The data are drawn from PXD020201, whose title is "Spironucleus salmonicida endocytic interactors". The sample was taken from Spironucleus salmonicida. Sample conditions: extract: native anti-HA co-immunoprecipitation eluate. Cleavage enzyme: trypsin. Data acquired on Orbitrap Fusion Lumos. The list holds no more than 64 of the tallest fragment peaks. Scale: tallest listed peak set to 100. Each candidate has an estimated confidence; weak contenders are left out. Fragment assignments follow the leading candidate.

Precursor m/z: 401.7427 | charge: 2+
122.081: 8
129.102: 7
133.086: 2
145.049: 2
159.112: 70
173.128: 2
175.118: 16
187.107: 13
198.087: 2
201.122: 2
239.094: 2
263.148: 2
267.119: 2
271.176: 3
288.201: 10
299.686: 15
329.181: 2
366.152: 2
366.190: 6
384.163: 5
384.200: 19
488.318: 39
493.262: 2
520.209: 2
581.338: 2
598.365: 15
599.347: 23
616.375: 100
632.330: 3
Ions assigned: 159.112 a2 | 173.128 SL-CO internal | 175.118 y1 | 187.107 b2 | 201.122 SL internal | 271.176 y2-NH3 | 288.201 y2 | 299.686 y5-H2O++ | 329.181 QSL internal | 488.318 y4 | 598.365 y5-H2O | 599.347 y5-NH3 | 616.375 y5
Candidate: SVQSLLR, 0.90
Mods: none; Chemical formula: C34H63N11O11; Monoisotopic mass: 801.4709 Da; Share of listed intensity explained: 82%; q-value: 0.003; Source protein: Uncharacterized protein (SS50377_14925, V6LNQ0); Residues: 131-137